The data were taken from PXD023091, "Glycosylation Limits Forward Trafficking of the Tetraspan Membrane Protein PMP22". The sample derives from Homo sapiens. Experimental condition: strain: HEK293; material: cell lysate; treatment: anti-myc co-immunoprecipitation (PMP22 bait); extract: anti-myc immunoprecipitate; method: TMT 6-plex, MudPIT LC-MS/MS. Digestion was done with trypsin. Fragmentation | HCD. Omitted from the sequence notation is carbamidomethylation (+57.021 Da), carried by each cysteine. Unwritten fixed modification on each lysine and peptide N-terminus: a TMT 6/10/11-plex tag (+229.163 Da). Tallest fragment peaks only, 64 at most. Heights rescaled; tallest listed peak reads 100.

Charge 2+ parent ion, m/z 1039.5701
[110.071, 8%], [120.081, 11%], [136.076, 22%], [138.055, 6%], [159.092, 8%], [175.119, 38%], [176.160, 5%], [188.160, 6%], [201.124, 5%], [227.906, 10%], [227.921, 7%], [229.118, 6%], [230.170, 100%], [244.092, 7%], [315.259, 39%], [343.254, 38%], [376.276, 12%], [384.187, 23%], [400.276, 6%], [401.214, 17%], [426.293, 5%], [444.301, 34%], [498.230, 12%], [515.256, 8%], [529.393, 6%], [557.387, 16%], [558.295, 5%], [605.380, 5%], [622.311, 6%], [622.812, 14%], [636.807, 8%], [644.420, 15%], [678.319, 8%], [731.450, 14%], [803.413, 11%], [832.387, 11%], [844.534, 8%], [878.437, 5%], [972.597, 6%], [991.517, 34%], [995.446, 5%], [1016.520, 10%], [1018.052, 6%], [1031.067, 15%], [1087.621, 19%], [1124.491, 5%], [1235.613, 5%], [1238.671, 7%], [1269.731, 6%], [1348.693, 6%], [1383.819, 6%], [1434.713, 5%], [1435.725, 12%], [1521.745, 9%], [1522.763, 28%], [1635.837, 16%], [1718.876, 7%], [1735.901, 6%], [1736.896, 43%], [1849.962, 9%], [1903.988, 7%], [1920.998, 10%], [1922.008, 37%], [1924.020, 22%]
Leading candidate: ITISSLQDLSIYNPER
Probability: 99%
Runners-up: -
PTMs: only the fixed ones
Error: -0.1 ppm
Cleavages seen: 13 of 15
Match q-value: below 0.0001
Protein: Insulin-like growth factor 2 mRNA-binding protein 2 (IGF2BP2, Q9Y6M1)
Position in protein: 308-323
Taxon: Homo sapiens
Neutral mass: 2077.126 Da
Fragment assignments:
- 136.076: Y immonium
- 175.119: y1
- 201.124: int IS
- 229.118: int DL
- 230.170: tag ion
- 244.092: int QD
- 315.259: a1
- 343.254: b1
- 384.187: y3-NH3
- 401.214: y3
- 426.293: b2-H2O
- 444.301: b2
- 498.230: y4-NH3
- 515.256: y4
- 529.393: a3
- 557.387: b3
- 644.420: b4
- 678.319: y5
- 731.450: b5
- 844.534: b6
- 878.437: y7
- 972.597: b7
- 991.517: y8
- 1031.067: p-NH3 2+
- 1087.621: b8
- 1269.731: b10-H2O
- 1434.713: y12
- 1521.745: y13
- 1718.876: y15-NH3
- 1735.901: y15